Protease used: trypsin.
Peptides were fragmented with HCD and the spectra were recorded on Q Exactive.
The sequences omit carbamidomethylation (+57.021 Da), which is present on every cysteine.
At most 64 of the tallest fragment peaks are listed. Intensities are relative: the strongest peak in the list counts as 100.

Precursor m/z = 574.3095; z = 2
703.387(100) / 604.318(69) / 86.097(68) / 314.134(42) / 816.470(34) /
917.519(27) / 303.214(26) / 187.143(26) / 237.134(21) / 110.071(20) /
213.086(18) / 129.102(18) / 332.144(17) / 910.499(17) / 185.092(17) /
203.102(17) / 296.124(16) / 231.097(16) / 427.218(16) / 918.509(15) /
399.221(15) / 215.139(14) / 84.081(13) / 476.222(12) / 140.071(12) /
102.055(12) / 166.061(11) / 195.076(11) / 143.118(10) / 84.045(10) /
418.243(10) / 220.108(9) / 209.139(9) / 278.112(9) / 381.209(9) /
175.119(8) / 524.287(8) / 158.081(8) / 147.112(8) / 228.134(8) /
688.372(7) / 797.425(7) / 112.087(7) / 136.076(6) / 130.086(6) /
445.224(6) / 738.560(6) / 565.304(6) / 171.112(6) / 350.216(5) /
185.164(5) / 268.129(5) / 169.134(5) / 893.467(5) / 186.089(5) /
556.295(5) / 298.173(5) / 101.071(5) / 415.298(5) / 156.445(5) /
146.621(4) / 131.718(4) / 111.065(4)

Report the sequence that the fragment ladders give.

The precursor m/z of 574.3095 at charge 2+ translates to a neutral mass of 1146.604 Da.

The y-ion series, read from the C-terminus, with a start of 19.018 (water plus a proton):
y1 147.112: +128.094 = K
y2 303.214: +156.102 = R
y3 418.243: +115.029 = D
y4 604.318: +186.075 = W
y5 703.387: +99.069 = V
y6 816.470: +113.083 = L/I
y7 917.519: +101.049 = T
From the final y ion to the whole peptide (MH+): 230.09 = maybe E + T, or M + V; order not shown

b series (read from the N-terminus; start 1.007, a proton):
b2 231.097: +230.090 = maybe E + T, or M + V; order not shown
b3 332.144: +101.047 = T
b4 445.224: +113.080 = L/I

These steps get as far as [230.090]TLVWDRK, leaving the gaps open. Leu and Ile weigh the same, so both are written L.

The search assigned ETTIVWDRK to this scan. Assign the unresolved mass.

230.090 Da is ET, whose residues add up to 230.090.
Total: 1146.603 Da calculated, 1146.604 Da from the precursor.

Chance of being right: 99%
Explained peaks:
147.112: y1
303.214: y2
418.243: y3
604.318: y4
703.387: y5
816.470: y6
917.519: y7
231.097: b2
332.144: b3
445.224: b4
129.102: y1-H2O
130.086: y1-NH3
213.086: b2-H2O
314.134: b3-H2O
427.218: b4-H2O
102.055: a1
203.102: a2
565.304: parent-H2O++
187.143: internal TI-CO
215.139: internal TI
84.045: imm. E-H2O
84.081: imm. K-NH3
86.097: imm. L/I
112.087: imm. R-NH3